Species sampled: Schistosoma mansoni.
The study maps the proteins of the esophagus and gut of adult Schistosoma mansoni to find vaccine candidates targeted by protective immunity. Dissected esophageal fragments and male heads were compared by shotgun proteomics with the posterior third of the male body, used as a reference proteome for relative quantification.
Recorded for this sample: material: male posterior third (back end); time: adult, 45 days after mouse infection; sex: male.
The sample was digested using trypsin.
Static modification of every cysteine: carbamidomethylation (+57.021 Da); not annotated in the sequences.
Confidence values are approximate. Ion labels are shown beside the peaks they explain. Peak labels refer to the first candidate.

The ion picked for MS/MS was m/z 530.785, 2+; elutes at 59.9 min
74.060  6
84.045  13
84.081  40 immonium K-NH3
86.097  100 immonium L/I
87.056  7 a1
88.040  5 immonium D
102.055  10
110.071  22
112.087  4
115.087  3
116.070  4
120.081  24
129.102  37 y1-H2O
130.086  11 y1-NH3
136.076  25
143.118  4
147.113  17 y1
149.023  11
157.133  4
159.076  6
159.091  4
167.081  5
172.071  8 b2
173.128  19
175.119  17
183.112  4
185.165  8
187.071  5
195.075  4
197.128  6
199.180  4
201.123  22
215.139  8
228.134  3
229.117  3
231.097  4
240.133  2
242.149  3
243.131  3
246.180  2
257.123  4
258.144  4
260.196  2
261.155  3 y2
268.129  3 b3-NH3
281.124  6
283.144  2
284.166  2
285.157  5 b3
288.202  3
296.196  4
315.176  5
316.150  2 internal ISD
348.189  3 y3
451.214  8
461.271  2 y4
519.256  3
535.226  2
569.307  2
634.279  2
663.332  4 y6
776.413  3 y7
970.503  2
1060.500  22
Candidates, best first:
* NGLISDLSNK 99%
Modified residues: none
Monoisotopic mass: 1059.5560 Da
Cleavages seen: 7 of 9
From protein: SBF2 domain-containing protein (G4M0L4)
Location: 59-68
Residues whose order the peaks leave open: N1-G2, S5-D6